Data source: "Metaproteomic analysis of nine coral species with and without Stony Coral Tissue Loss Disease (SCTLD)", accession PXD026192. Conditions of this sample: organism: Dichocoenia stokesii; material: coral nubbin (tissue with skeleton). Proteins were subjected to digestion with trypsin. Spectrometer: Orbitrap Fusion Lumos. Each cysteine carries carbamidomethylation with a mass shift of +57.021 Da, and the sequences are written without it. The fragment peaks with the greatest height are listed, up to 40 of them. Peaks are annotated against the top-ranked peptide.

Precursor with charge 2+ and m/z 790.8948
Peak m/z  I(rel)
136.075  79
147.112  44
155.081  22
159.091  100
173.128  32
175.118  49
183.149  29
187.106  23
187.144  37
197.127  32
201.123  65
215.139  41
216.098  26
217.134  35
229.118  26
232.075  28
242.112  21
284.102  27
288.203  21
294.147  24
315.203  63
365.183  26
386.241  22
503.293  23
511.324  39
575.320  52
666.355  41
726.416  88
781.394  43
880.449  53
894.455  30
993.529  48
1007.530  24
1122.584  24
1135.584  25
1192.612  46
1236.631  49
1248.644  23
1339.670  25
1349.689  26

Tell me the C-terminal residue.
R, that is, arginine.

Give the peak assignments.
136.075: immonium Y
880.449: y8
175.118: y1
1236.631: y11
993.529: y9
781.394: y7
666.355: y6
232.075: b2
1349.689: y12
216.098: int ASG
1122.584: y10
503.293: y5

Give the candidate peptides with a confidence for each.
1) ACLNELVDYIASGR - secure

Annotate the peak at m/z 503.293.
Assignment for m/z 503.293: y5, i.e. the last 5 residues (IASGR), charge 1+.